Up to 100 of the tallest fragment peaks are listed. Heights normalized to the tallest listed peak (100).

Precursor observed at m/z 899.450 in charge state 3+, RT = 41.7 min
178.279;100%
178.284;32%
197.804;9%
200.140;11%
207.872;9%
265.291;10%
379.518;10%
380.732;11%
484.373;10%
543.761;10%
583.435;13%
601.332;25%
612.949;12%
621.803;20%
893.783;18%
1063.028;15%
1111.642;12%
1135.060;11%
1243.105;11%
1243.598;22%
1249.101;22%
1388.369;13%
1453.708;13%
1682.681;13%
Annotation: 601.332 (y5) | 621.803 (y11^2+) | 1063.028 (y19^2+) | 1249.101 (y23^2+) | 200.140 (b2 +AK) | 893.783 (p-17^3+)
Rank 1: AKTEAAEALENVNLPDDAKDPEISR
Estimated probability: 0.60

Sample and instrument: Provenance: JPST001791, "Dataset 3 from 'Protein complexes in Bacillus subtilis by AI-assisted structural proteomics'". Sample: Bacillus subtilis subsp. subtilis str. 168. In-cell crosslinking mass spectrometry with the cleavable crosslinker DSSO was used to map protein-protein interactions in Bacillus subtilis. For this dataset the soluble proteome of crosslinked cells was separated by protein size exclusion chromatography into pools, each digested, with crosslinked peptides enriched and fractionated by cation exchange and peptide size exclusion chromatography before LC-MS; results were used to validate AlphaFold-Multimer models. Sample details: strain: 168; material: cells, soluble proteome; treatment: in-cell crosslinking with DSSO; extract: crosslinked peptides enriched by cation exchange and size exclusion chromatography. Digestion: trypsin. Spectra were acquired on Orbitrap Fusion Lumos.